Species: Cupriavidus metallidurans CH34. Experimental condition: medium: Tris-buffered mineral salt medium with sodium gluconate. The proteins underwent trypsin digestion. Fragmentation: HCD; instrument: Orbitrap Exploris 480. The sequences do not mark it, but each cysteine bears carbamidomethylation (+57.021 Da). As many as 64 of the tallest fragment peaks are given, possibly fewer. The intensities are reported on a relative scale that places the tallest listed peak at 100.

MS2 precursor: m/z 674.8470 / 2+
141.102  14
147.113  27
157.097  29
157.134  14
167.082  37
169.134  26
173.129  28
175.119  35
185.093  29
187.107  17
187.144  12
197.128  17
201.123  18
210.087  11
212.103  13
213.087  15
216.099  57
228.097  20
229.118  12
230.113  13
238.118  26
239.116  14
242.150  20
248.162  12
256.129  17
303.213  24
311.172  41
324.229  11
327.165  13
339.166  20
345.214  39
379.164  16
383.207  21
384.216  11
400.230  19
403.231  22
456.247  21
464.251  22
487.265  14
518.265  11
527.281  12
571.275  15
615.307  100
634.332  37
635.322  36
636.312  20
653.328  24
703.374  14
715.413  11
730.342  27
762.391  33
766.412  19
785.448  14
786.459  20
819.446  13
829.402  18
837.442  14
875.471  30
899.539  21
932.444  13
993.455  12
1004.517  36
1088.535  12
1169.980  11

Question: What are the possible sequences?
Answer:
  GTSVEIQFSPQR [99%]

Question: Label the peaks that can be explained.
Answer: y(1) = 175.119, b(3)-H2O = 228.097, b(4)-H2O = 327.165, y(3)-NH3 = 383.207, y(3) = 400.230, y(4) = 487.265, y(5) = 634.332, y(6) = 762.391, y(7) = 875.471, b(9)-NH3 = 932.444, y(8) = 1004.517
Likely co-fragmented peptide: PVNPSASLAPSATVDPDGQAK, charge 3, m/z 674.68; its peaks: y(1) = 147.113, b(2) = 197.128, b(3) = 311.172, y(4) = 403.231, y(6) = 615.307, b(7) = 653.328, y(7) = 730.342, b(8) = 766.412, y(8) = 829.402